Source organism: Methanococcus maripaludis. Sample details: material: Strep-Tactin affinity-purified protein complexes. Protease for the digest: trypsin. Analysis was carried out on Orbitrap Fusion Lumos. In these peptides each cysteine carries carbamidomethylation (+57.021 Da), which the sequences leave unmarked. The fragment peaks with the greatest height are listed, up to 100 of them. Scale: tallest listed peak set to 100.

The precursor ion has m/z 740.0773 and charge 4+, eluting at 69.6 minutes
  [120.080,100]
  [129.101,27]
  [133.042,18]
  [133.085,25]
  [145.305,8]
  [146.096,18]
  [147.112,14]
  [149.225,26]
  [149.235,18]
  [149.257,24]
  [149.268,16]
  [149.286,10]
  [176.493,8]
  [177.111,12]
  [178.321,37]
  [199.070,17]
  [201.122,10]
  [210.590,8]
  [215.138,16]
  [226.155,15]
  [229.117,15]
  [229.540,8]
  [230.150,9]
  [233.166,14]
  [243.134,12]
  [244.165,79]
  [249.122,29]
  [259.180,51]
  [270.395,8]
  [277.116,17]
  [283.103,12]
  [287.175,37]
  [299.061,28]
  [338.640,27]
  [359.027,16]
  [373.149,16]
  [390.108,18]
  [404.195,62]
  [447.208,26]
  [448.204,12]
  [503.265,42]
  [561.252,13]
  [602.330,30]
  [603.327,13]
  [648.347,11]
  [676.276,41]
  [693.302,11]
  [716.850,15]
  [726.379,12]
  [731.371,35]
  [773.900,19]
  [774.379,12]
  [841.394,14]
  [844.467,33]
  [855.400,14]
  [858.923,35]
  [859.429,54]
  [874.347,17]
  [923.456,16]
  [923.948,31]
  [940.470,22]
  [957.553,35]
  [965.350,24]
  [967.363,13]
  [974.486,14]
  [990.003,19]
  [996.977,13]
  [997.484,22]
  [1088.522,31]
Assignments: y1 +K (147.112), y2 +P (244.165), y3 +C (404.195), y4 +V (503.265), y5 +V (602.330), y6 +E (731.371), y7 +L (844.467), y9 +DE (1088.522), y12^2 +DTK (716.850), y15^2 +GNL (858.923), y16^2 +E (923.456), y17^2 +F (996.977), b2 +[Delta:H(2)C(2)]-IF (287.175), b3 +C (447.208), b4 +N (561.252), b5 +D (676.276), b7 +CE (965.350), y1-H2O (129.101), y2-H2O (226.155), a2 (259.180), internal-LD-CO (201.122), internal-EL-CO (215.138), internal-LD (229.117), internal-TK (230.150), internal-EL (243.134), internal-EF-CO (249.122), internal-EF (277.116), internal-CND (390.108), imm. F (120.080), imm. C(cam) (133.042), y15^2 iso1 (859.429), y17^2 iso1 (997.484)
Putative IDs:
  [Delta:H(2)C(2)]-IFCNDCEFEGNLDTKDELEVVCPK	probable
Calculated monoisotopic mass: 2956.2929 Da
Precursor error: -4.3 ppm
Intensity explained: 61%
Cleavages seen: 16 of 23
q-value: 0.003
Source protein: Hydrogenase maturation factor HypA (hypA, Q6M0H0)
Position in protein: 76-99
Organism: Methanococcus maripaludis
Precursor neutral mass: 2956.280 Da
Order not shown by the fragments: I1-F2, C6-E7, G10-L12, D13-K15, D16-E17